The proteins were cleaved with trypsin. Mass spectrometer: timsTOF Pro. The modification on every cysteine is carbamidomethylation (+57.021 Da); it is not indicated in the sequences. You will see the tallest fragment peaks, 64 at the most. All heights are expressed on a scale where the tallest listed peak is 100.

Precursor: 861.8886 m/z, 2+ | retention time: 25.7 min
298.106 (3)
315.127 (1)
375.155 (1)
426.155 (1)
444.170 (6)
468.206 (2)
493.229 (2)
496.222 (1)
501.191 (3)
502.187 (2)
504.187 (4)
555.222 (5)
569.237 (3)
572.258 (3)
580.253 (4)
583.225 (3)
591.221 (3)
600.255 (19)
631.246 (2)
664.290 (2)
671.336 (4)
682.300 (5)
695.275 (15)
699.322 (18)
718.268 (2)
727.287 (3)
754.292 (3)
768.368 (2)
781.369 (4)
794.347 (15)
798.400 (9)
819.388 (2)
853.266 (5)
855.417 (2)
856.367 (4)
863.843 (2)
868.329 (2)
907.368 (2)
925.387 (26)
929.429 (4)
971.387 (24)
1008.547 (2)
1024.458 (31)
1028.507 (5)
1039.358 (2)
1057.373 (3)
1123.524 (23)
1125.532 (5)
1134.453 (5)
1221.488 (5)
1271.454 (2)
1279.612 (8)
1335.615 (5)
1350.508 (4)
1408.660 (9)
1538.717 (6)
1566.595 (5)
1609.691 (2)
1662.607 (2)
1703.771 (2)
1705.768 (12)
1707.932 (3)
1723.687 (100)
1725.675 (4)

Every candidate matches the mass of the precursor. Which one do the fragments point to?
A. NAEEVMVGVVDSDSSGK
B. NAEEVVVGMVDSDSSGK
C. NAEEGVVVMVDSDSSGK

Pick C, NAEEGVVVMVDSDSSGK.

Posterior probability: 99%
What each peak is: y5 493.229; y6 580.253; y7 695.275; y8 794.347; y9 925.387; y10 1024.458; y11 1123.524; y13 1279.612; y14 1408.660; b3 315.127; b4 444.170; b5 501.191; b6 600.255; b7 699.322; b8 798.400; b9 929.429; b10 1028.507; y9-H2O 907.368; b3-NH3 298.106; b4-H2O 426.155; b6-NH3 583.225; b7-NH3 682.300; b8-NH3 781.369; b11-H2O 1125.532; a7 671.336
Probable co-eluting peptide: GTSEESYNGMVDCFK, 2+, precursor 862.34. Ions: b5 504.187; y4 569.237; b6 591.221; y7 856.367; b8 868.329